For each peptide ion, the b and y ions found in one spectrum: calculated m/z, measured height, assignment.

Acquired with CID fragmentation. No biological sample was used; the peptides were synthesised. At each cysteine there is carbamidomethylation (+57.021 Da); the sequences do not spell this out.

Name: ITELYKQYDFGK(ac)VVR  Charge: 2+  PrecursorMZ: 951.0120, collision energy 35
344.182 90 b3
373.256 40 y3
457.266 70 b4
543.361 40 y4
600.383 150 y5
620.329 90 b5
641.351 130 y10(2+)
722.883 70 y11(2+)
747.451 969 y6
748.424 400 b6
764.888 20 b12(2+)
779.425 90 y12(2+)
843.946 170 y13(2+)
862.478 330 y7
876.483 220 b7
894.470 60 y14(2+)
1025.542 689 y8
1039.546 100 b8
1153.600 989 y9
1154.573 999 b9
1281.695 539 y10
1301.641 30 b10
1444.758 220 y11
1528.768 30 b12
1557.842 30 y12
1627.837 20 b13
1686.885 10 y13
1726.905 50 b14

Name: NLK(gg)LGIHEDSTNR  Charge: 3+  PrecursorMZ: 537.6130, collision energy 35
228.134 50 b2
390.210 10 y3
429.689 190 y7(2+)
445.764 10 b7(2+)
470.272 190 b3
477.242 70 y4
486.231 50 y8(2+)
510.285 40 b8(2+)
514.741 390 y9(2+)
567.799 40 b9(2+)
571.283 789 y10(2+)
583.356 70 b4
592.269 50 y5
692.352 999 y11(2+)
718.860 20 b12(2+)
721.311 80 y6
748.894 90 y12(2+)
753.462 50 b6
858.370 20 y7
1028.476 10 y9

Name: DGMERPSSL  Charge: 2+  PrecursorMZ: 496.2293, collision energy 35
173.056 90 b2
219.134 141 y2
280.164 26 y5(2+)
304.096 102 b3
306.166 26 y3
387.166 64 b7(2+)
403.219 999 y4
410.205 397 y7(2+)
430.682 871 b8(2+)
433.139 179 b4
438.716 77 y8(2+)
559.320 538 y5
589.240 845 b5
686.293 38 b6
688.362 730 y6
773.325 179 b7
819.403 115 y7
860.357 333 b8
876.424 51 y8

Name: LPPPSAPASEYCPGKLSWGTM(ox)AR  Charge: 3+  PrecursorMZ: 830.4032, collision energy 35
610.316 23 y11(2+)
737.340 23 y6
771.863 68 y13(2+)
937.456 23 y8
947.483 11 b10
963.945 68 y17(2+)
999.464 11 y18(2+)
1042.980 23 y19(2+)
1091.506 148 y20(2+)
1140.033 999 y21(2+)
1219.625 11 y11

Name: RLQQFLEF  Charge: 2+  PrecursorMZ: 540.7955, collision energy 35
166.086 180 y1
295.129 160 y2
337.193 30 b5(2+)
393.735 190 b6(2+)
398.251 70 b3
408.213 70 y3
458.256 999 b7(2+)
526.310 100 b4
555.281 50 y4
673.378 150 b5
683.340 40 y5
786.462 559 b6
811.398 20 y6
915.505 599 b7